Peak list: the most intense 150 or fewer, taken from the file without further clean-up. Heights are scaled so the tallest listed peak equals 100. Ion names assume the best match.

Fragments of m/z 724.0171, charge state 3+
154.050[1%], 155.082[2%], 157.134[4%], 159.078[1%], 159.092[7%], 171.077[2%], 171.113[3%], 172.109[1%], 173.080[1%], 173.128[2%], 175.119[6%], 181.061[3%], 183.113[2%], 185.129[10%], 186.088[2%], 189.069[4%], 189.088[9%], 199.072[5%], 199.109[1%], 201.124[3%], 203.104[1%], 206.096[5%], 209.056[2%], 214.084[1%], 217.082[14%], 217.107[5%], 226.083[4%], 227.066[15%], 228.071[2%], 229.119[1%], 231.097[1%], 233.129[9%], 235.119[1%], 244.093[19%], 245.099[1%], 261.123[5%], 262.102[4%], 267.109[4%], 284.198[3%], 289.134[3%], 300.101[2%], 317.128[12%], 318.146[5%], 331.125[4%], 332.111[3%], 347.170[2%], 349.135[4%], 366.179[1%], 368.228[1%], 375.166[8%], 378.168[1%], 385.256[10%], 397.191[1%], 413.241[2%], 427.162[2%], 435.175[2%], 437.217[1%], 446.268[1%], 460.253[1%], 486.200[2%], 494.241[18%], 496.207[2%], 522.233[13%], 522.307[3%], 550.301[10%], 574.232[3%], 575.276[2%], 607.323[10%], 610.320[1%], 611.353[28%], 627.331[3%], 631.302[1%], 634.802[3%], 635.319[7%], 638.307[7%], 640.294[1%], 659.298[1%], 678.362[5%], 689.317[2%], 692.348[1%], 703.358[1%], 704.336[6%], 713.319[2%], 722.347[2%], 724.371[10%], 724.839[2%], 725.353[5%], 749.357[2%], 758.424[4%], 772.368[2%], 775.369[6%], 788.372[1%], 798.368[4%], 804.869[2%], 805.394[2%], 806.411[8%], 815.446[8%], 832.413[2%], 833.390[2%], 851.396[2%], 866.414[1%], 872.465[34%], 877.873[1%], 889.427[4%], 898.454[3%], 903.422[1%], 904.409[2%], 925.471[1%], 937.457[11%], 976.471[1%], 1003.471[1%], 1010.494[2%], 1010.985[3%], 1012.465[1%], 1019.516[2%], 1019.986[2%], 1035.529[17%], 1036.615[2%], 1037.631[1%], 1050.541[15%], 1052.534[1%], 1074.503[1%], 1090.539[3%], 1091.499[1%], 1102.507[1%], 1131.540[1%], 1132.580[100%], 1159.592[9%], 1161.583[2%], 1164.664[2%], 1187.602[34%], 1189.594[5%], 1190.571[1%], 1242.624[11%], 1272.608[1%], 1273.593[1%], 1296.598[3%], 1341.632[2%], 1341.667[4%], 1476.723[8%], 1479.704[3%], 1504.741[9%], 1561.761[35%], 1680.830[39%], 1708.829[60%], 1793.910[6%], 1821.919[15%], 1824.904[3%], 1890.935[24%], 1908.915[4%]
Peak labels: 262.102 = y2, 349.135 = y3, 185.129 = b2, 284.198 = b3, 413.241 = b4, 550.301 = b5, 607.323 = b6, 678.362 = b7, 806.411 = b8, 937.457 = b9, 1050.541 = b10, 1187.602 = b11, 1341.667 = b13, 1504.741 = b14, 1561.761 = b15, 1708.829 = b16, 1821.919 = b17, 244.093 = y2-H2O, 331.125 = y3-H2O, 332.111 = y3-NH3, 1102.507 = y10-H2O, 1019.986 = y19-H2O 2+, 772.368 = b15-H2O 2+, 1890.935 = b18-H2O, 1010.494 = b19-H2O 2+, 1010.985 = b19-NH3 2+, 157.134 = a2, 522.307 = a5, 1680.830 = a16, 1793.910 = a17, 318.146 = int PGY, 366.179 = int VEH, 375.166 = int PGYG, 437.217 = int AVEH, 522.233 = int PGYGF, 635.319 = int PGYGFL, 245.099 = y2-H2O isotope
Suggested sequence: IAVEHGAQMIHPGYGFLSEN, 99%
Monoisotopic mass: 2169.0313 Da
Matched intensity: 42%
Bond coverage: 16 of 19
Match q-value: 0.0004
Protein's organism: Sordaria macrospora
Neutral mass: 2169.029 Da

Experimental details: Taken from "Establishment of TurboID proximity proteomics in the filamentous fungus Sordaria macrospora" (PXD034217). Derived from Sordaria macrospora. Experimental condition: material: mycelium; medium: Sordaria Westergaard's medium with 50 nM biotin and 40 mg/L arginine; time: 4 days growth; treatment: biotin boost 10 µM, 30 min; extract: biotin affinity purification (Strep-Tactin). Proteins were digested with trypsin. The instrument used was Q Exactive HF. Processing: isotope clusters collapsed and converted to charge 1; other peaks left as measured.